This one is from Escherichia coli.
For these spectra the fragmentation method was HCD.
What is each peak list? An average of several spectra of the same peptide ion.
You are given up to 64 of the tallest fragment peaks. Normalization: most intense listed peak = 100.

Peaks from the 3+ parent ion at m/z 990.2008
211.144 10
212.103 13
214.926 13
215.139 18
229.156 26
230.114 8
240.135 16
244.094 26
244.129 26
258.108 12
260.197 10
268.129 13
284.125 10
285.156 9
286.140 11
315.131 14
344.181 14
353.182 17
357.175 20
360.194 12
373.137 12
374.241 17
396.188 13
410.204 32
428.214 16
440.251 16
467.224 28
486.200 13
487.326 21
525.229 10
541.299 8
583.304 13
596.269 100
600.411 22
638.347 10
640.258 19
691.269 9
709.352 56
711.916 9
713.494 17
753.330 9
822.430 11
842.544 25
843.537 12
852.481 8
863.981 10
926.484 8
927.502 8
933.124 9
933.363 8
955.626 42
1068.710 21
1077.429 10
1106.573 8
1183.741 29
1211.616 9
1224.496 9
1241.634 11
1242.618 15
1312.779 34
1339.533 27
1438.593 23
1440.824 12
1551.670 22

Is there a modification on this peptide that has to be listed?
No, none.

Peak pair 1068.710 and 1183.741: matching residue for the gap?
The separation is 115.031, consistent with aspartate (D) at residue mass 115.027.

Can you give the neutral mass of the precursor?
By the relation M = (m/z − 1.00728) × 3, M is 2967.581 Da.

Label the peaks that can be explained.
y2+ +LK = 260.197 | y3+ +N = 374.241 | y4+ +L = 487.326 | y5+ +L = 600.411 | y6+ +I = 713.494 | y7+ +E = 842.544 | y8+ +L = 955.626 | y9+ +I = 1068.710 | y10+ +D = 1183.741 | y11+ +E = 1312.779 | y12+ +Q = 1440.824 | b3+ +IDG = 286.140 | b22++ = 1241.634 | y12-H2O++ = 711.916 | b3-H2O+ = 268.129 | GVQ internal = 285.156 | VQE internal = 357.175 | QED internal = 373.137 | y7+ M+1 = 843.537

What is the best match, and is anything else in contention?
#1 IDGVLHEYSTKEGVQEDILEILLNLK | near certain